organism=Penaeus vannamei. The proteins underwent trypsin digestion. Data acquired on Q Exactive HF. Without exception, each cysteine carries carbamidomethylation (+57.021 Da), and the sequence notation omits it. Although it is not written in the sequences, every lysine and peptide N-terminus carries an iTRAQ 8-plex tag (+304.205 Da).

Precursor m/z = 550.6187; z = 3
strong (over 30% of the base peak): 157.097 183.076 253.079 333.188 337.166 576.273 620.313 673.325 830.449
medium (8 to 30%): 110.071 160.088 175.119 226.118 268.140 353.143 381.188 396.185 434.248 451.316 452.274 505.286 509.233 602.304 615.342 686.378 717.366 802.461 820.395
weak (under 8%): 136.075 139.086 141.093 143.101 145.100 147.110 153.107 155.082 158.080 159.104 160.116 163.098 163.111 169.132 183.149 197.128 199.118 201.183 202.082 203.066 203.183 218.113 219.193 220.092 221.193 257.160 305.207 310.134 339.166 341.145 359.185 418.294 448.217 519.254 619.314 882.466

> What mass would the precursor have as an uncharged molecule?
1648.834 Da, calculated as (m/z − 1.00728) × 3.

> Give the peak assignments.
175.12 -> y1+ | 333.19 -> y3+ | 448.22 -> y4+ | 519.25 -> y5+ | 576.27 -> y6+ | 673.33 -> y7+ | 337.17 -> y7++ | 820.40 -> y8+ | 434.25 -> b1+ | 505.29 -> b2+ | 620.31 -> b3+ | 717.37 -> b4+ | 830.45 -> b5+ | 602.30 -> b3-H2O+ | 802.46 -> a5+ | 226.12 -> internal PGA | 341.15 -> internal PGAD

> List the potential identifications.
EADPLFPGADGTR
Match probability: 0.99

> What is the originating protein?
Variable lymphocyte receptor C (C7M84_002343, A0A423TR60), residues 369 to 381.

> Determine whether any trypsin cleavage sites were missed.
Zero.

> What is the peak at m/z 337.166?
The peak at m/z 337.166 is y7++: the last 7 residues (PGADGTR), charge 2+.